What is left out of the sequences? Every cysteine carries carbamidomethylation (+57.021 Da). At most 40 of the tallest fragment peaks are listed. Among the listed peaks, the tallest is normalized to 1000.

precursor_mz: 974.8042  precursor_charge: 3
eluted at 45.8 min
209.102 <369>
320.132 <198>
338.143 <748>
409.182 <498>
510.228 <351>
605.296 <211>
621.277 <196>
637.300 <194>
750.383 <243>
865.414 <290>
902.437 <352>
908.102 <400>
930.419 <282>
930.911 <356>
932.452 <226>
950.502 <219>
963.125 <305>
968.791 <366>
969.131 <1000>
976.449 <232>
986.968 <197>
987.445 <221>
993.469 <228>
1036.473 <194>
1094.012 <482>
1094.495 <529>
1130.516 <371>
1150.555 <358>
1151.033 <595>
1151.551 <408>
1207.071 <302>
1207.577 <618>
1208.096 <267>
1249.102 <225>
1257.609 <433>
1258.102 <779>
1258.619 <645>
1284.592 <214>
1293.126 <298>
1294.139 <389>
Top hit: EAHATLLDVLSEQQEQHQDLFNSNR
Confidence in the match: 0.99
Modifications: none | Theoretical neutral mass: 2921.3904 Da | Mass error: +0.1 ppm | Explained intensity: 73% | Bonds covered: 14 of 24 | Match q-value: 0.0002 | Observed mass: 2921.391 Da | Order taken from the database: E1-A2, S11-Q16, F21-R25
Ions assigned: 209.10: int. AH, 320.13: b3-H2O, 338.14: b3, 409.18: b4, 510.23: b5, 605.30: b6-H2O, 621.28: y10-NH3(2+), 637.30: y5, 750.38: y6, 865.41: y7, 908.10: y23(3+), 930.42: y15(2+), 950.50: b9, 968.79: parent-H2O(3+), 969.13: parent-NH3(3+), 976.45: y8-NH3, 986.97: y16(2+), 993.47: y8, 1036.47: y17(2+), 1094.01: y18(2+), 1130.52: y9, 1150.56: y19(2+), 1207.07: y20(2+), 1207.58: y20(2+) 13C, 1208.10: b21-H2O(2+), 1249.10: y21-NH3(2+), 1257.61: y21(2+), 1258.10: y21(2+) 13C, 1284.59: y22-NH3(2+), 1293.13: y22(2+)

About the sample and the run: Protein digestion was performed with trypsin. Peptides were fragmented with HCD and the spectra were recorded on Orbitrap Exploris 480.